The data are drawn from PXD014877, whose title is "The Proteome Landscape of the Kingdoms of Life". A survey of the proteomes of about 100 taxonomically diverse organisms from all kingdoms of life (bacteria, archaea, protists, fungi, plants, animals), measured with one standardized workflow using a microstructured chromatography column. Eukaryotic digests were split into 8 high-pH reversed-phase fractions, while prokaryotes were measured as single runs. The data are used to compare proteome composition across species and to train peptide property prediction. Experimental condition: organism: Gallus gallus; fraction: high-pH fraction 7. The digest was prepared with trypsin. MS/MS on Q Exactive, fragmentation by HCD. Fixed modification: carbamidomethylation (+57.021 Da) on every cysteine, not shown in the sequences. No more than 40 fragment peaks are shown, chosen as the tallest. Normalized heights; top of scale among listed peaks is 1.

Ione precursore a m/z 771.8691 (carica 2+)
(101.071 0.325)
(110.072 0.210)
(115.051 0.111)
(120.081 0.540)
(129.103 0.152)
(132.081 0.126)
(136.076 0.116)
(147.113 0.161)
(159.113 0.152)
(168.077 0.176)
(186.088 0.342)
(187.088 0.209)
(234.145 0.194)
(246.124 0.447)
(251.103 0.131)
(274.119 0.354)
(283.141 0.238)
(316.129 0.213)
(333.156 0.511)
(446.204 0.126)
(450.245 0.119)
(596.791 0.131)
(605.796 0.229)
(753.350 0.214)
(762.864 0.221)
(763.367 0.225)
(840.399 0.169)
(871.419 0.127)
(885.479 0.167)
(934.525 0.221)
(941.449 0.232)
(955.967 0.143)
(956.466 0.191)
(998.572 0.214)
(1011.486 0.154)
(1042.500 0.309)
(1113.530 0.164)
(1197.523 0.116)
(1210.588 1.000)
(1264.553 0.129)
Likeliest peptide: QGFPATTFQDFQR
ID confidence: high
Modified residues: none
Elemental formula: C70H99N19O21
Precursor mass error: -1.7 ppm
Explained intensity: 53%
Bonds covered: 7 of 12
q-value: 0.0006
Residues whose order the peaks leave open: Q1-G2, F8-D10, F11-R13
Peak assignments: [(450.245, "y3 +FQR"), (840.399, "y6 +FQD"), (941.449, "y7 +T"), (1042.500, "y8 +T"), (1113.530, "y9 +A"), (1210.588, "y10 +P"), (605.796, "y10^2+"), (186.088, "b2 +QG"), (333.156, "b3 +F"), (596.791, "y10-H2O^2+"), (168.077, "b2-H2O"), (316.129, "b3-NH3"), (101.071, "a1"), (762.864, "precursor-H2O^2+"), (120.081, "imm. F"), (763.367, "precursor-H2O^2+ iso1")]